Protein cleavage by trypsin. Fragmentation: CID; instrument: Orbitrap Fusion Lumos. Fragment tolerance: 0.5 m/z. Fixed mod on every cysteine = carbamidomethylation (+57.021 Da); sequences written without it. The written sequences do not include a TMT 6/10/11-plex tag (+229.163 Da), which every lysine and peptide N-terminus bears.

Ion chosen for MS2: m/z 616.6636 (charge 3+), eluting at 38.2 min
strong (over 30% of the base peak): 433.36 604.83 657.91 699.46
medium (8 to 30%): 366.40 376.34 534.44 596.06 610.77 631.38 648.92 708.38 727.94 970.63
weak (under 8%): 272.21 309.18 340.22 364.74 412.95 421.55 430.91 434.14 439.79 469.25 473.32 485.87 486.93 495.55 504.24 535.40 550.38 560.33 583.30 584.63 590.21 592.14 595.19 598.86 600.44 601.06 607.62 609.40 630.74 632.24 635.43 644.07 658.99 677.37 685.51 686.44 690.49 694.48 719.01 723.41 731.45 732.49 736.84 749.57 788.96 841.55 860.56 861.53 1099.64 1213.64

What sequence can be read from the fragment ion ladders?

Precursor record: m/z 616.6636 | charge 3+ | neutral mass 1846.969 Da.

y series (read from the C-terminus; start 19.018, water plus a proton):
y1 376.34: +357.32 = K(+229.16)
y2 433.36: +57.02 = G
y3 534.44: +101.08 = T
y4 635.43: +100.99 = T
y5 749.57: +114.14 = N
Whole peptide (MH+) minus the last y ion: 1098.41 = an unresolved gap

The b-ion series, read from the N-terminus, with a start of 1.007 (one proton):
b2 473.32: +472.31 = perhaps D + Q, or E + N, or G + W, or R + S, after taking off the terminal +229.16 (order unknown)
b3 560.33: +87.01 = S
b4 631.38: +71.05 = A
b6 841.55: +210.17 = perhaps L/I + P (order unknown)
b7 970.63: +129.08 = E
b8 1099.64: +129.01 = E
b9 1213.64: +114.00 = N

That gives {472.31}SA{210.17}EENTTGK; these steps do not settle the rest.

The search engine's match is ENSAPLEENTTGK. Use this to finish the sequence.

The gap of 472.31 is [TMT6plex]-EN, calculated 472.248.
The gap of 210.17 is PL, calculated 210.137.
The peptide's calculated mass is 1846.968 Da.

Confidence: 0.99
Peaks accounted for:
366.40 y5-H2O^2+
376.34 y1
430.91 y6-H2O^2+
433.36 y2
473.32 b2
485.87 b7^2+
534.44 y3
535.40 y3 M+1
550.38 b8^2+
560.33 b3
600.44 y9-H2O^2+
609.40 y9^2+
610.77 precursor-H2O^3+
631.38 b4
632.24 b4 M+1
635.43 y4
648.92 b10-H2O^2+
657.91 b10^2+
699.46 b11-H2O^2+
708.38 b11^2+
727.94 b12-H2O^2+
731.45 y5-H2O
749.57 y5
841.55 b6
970.63 b7
1099.64 b8
1213.64 b9